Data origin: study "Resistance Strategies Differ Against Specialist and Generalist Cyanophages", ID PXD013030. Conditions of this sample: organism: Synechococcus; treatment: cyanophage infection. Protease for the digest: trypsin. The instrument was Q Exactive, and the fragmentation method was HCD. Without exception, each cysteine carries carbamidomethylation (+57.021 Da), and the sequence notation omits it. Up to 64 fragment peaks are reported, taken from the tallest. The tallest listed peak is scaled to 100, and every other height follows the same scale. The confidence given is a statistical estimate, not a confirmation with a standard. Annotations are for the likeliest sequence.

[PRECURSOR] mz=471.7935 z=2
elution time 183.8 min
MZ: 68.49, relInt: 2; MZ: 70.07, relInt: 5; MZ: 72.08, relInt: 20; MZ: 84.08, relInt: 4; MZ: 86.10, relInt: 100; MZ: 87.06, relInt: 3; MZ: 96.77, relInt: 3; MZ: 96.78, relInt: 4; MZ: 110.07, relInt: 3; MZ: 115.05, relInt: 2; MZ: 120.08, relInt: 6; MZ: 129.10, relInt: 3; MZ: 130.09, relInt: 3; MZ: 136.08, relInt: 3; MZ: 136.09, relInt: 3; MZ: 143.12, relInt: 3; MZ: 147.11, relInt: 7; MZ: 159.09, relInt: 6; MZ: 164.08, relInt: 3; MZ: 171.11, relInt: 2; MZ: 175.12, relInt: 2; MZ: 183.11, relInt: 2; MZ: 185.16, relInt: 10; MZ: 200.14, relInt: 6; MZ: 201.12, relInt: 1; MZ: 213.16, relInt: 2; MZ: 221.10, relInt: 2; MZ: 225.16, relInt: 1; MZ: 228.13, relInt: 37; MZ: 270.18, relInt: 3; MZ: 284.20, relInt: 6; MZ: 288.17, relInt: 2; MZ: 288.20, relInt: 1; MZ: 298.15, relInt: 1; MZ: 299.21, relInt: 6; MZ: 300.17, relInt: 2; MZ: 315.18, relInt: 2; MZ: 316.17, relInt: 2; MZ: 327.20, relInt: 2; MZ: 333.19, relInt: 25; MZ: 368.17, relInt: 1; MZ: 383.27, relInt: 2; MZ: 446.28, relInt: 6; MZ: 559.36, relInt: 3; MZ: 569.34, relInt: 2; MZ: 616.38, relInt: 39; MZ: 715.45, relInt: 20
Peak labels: 147.11: y1 +K, 333.19: y2 +W, 446.28: y3 +I, 559.36: y4 +L, 616.38: y5 +G, 715.45: y6 +V, 115.05: b2 +GG, 228.13: b3 +L, 327.20: b4 +V, 129.10: y1-H2O, 130.09: y1-NH3, 315.18: y2-H2O, 316.17: y2-NH3, 87.06: a2, 200.14: a3, 299.21: a4, 143.12: internal GL-CO, 171.11: internal GL, 185.16: internal LV-CO, 213.16: internal LV, 270.18: internal GLV, 284.20: internal GLI, 300.17: internal IW, 383.27: internal LVGL, 72.08: imm(V), 84.08: imm(K-NH3), 86.10: imm(L/I), 159.09: imm(W)
Call: GGLVGLIWK
Reliability: almost certain, 99%
Alternatives: none close
Modifications: none | Matched intensity: 87% | Bond coverage: 7 of 8 | Observed mass: 941.572 Da | Cleavage: one end was not made by the enzyme